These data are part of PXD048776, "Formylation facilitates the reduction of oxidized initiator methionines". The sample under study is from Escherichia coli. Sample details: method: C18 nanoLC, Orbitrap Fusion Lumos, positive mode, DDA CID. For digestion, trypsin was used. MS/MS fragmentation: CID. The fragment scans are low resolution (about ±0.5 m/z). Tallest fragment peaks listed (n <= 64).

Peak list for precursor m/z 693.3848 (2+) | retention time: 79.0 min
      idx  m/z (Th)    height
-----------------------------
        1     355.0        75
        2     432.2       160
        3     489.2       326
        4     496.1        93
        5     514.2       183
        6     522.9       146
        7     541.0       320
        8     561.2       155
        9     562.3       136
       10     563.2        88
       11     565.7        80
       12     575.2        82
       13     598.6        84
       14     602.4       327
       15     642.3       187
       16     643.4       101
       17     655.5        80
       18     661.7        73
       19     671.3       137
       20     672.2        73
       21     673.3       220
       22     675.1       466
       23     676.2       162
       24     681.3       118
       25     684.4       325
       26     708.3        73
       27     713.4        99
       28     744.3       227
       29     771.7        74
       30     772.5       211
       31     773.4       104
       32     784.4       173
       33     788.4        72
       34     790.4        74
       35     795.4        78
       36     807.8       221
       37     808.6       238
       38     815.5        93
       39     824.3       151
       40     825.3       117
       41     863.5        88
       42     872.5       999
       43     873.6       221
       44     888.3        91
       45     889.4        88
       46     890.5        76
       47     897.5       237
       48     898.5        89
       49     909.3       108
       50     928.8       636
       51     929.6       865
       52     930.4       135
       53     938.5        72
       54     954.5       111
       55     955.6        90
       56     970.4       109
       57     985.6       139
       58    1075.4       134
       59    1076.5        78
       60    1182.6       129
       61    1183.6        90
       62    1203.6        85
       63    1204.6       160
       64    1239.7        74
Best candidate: TDALLGAAALGDIGK, probability 99%
PTMs: none
Elemental formula: C60H104N16O21
Explained intensity: 44%
Bond coverage: 10 of 14
Source protein: 2-C-methyl-D-erythritol 2,4-cyclodiphosphate synthase (ispF, P62618)
Protein positions: 45-59
Species: Escherichia coli
Order not fixed by the main ion series: T1-L4, D12-I13
Fragment ions: 432.2 = y4, 489.2 = y5, 602.4 = y6, 673.3 = y7, 744.3 = y8, 815.5 = y9, 872.5 = y10, 985.6 = y11, 514.2 = b5, 642.3 = b7, 713.4 = b8, 784.4 = b9, 897.5 = b10, 954.5 = b11, 1182.6 = b13, 1239.7 = b14, 541.0 = y12-18^2+, 496.1 = b5-18, 684.4 = prec-18^2+, 643.4 = b7 M+1, 873.6 = y10 M+1, 898.5 = b10 M+1, 1183.6 = b13 M+1